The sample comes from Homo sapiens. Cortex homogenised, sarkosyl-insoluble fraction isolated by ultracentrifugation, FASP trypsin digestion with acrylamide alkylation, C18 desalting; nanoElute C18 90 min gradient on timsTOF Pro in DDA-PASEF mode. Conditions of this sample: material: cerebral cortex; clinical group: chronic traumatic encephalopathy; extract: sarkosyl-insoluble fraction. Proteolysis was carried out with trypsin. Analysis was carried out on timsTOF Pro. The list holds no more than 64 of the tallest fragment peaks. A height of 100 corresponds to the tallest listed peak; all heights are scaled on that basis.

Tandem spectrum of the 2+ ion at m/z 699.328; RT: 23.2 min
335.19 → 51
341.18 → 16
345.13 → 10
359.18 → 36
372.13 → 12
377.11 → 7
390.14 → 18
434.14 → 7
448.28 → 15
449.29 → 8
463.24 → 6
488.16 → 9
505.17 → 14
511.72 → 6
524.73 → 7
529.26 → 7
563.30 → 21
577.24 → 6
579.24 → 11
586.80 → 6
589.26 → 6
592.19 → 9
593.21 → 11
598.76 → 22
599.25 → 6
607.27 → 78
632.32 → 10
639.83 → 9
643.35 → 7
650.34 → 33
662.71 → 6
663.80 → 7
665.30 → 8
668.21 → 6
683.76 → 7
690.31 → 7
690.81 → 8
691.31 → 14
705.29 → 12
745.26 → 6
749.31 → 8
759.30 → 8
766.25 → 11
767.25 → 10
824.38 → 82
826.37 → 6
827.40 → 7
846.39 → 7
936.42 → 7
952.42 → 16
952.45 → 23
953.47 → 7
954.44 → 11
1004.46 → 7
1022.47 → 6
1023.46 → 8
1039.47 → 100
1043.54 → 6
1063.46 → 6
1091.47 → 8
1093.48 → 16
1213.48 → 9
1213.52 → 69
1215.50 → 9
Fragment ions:
1039.47,y9+
824.38,y7+
607.27,y10++
1213.52,y10+
335.19,y3+
359.18,b3+
650.34,y6+
952.45,y8+
598.76,y10-NH3++
563.30,y5+
390.14,int(C[Propionamide]SQ)
448.28,y4+
505.17,int(QC[Propionamide]SD)
372.13,int(C[Propionamide]SQ-H2O)
632.32,y6-H2O+
690.81,precursor-NH3++
690.31,precursor-H2O++
663.80,y11++
377.11,int(C[Propionamide]SD)
511.72,y9-NH3++
1063.46,b9+
Peptide: AIC[Propionamide]SQC[Propionamide]SDISTK (prob. 99%)
Modified residues: propionamide on C3 and propionamide on C6 | Molecular formula: C55H96N16O22S2 | Theoretical neutral mass: 1396.6327 Da | Share of listed intensity explained: 63%